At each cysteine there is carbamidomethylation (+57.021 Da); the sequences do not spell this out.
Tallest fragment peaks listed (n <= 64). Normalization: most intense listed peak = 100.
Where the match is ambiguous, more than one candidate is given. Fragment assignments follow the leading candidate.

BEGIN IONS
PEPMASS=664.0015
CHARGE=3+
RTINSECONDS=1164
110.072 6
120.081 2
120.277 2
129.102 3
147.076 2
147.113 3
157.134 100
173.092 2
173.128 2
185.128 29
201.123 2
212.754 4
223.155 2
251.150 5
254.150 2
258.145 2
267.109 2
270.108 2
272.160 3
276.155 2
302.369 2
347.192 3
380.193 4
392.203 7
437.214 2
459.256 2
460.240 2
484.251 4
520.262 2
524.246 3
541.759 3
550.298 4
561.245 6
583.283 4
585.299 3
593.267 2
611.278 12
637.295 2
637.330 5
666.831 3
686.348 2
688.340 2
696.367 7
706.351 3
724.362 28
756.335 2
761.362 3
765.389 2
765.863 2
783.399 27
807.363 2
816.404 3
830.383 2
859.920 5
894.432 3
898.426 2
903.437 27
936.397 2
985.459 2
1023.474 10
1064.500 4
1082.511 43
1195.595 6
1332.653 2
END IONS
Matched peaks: 147.113 y1, 276.155 y2, 347.192 y3, 484.251 y4, 585.299 y5, 686.348 y6, 783.399 y7, 392.203 y7²⁺, 898.426 y8, 985.459 y9, 1082.511 y10, 541.759 y10²⁺, 1195.595 y11, 1332.653 y12, 666.831 y12²⁺, 816.404 y15²⁺, 859.920 y16²⁺, 903.437 y17²⁺, 185.128 b2, 272.160 b3, 129.102 y1-H2O, 258.145 y2-H2O, 765.389 y7-H2O, 1064.500 y10-H2O, 894.432 y17-H2O²⁺, 254.150 b3-H2O, 157.134 a2, 173.128 internal IS-CO, 201.123 internal IS, 223.155 internal HL-CO, 251.150 internal HL, 267.109 internal EH, 380.193 internal LEH, 437.214 internal GLEH, 637.295 internal PTTHAE, 110.072 immonium H
Possible peptides: {"AISSGLEHLPSDPTTHAEK": "99%"}
Mods: none
Chemical formula: C85H136N24O31
Mass error: +1.2 ppm
Explained intensity: 73%
Observed mass: 1988.983 Da

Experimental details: This sample is of Legionella pneumophila origin. Proteolysis: trypsin. The fragmentation method was HCD, and the measurements were made on Q Exactive.